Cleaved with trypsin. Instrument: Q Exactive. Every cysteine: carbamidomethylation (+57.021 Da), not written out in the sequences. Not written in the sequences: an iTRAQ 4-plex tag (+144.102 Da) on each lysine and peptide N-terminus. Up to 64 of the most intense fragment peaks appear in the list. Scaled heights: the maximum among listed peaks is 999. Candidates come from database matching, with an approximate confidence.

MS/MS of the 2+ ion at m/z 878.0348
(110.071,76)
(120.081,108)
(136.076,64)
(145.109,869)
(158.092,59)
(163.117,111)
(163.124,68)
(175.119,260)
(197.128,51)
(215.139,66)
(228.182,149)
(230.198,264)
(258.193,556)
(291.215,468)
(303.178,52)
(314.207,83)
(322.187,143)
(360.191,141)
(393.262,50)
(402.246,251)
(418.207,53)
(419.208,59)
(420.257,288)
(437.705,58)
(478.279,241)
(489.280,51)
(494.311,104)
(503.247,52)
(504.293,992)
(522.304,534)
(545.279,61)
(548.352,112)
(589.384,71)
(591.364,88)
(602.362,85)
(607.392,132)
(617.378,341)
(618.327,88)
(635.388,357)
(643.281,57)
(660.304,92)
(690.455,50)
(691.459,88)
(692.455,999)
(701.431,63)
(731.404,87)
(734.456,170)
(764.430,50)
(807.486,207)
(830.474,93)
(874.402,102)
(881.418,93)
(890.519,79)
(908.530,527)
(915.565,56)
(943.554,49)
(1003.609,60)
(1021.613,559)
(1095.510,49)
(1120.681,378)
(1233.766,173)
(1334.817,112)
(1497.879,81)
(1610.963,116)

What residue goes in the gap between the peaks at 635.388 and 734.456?
Taking the difference yields 99.068, in agreement with valine (V), residue mass 99.068.

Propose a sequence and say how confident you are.
LYTLVITDKEK
Chance of being right: 0.99

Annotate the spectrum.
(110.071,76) [none]
(120.081,108) [none]
(136.076,64) [imm(Y)]
(145.109,869) [whole tag]
(158.092,59) [none]
(163.117,111) [none]
(163.124,68) [none]
(175.119,260) [none]
(197.128,51) [int TL-H2O]
(215.139,66) [int TL]
(228.182,149) [none]
(230.198,264) [a1]
(258.193,556) [b1]
(291.215,468) [y1]
(303.178,52) [none]
(314.207,83) [int TLV]
(322.187,143) [none]
(360.191,141) [none]
(393.262,50) [a2]
(402.246,251) [y2-H2O]
(418.207,53) [none]
(419.208,59) [none]
(420.257,288) [y2]
(437.705,58) [none]
(478.279,241) [none]
(489.280,51) [int TDK]
(494.311,104) [a3]
(503.247,52) [none]
(504.293,992) [b3-H2O]
(522.304,534) [b3]
(545.279,61) [none]
(548.352,112) [none]
(589.384,71) [none]
(591.364,88) [none]
(602.362,85) [int ITDK]
(607.392,132) [a4]
(617.378,341) [none]
(618.327,88) [none]
(635.388,357) [b4]
(643.281,57) [none]
(660.304,92) [none]
(690.455,50) [none]
(691.459,88) [none]
(692.455,999) [y3]
(701.431,63) [none]
(731.404,87) [none]
(734.456,170) [b5]
(764.430,50) [none]
(807.486,207) [y4]
(830.474,93) [none]
(874.402,102) [none]
(881.418,93) [none]
(890.519,79) [y5-H2O]
(908.530,527) [y5]
(915.565,56) [none]
(943.554,49) [none]
(1003.609,60) [y6-H2O]
(1021.613,559) [y6]
(1095.510,49) [none]
(1120.681,378) [y7]
(1233.766,173) [y8]
(1334.817,112) [y9]
(1497.879,81) [y10]
(1610.963,116) [none]

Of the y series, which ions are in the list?
y1, y2, y3, y4, y5, y6, y7, y8, y9 and y10.

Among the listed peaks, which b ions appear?
b1, b3, b4 and b5.

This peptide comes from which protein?
Large ribosomal subunit protein eL38 (Rpl38, Q9JJI8), residues 42 to 52.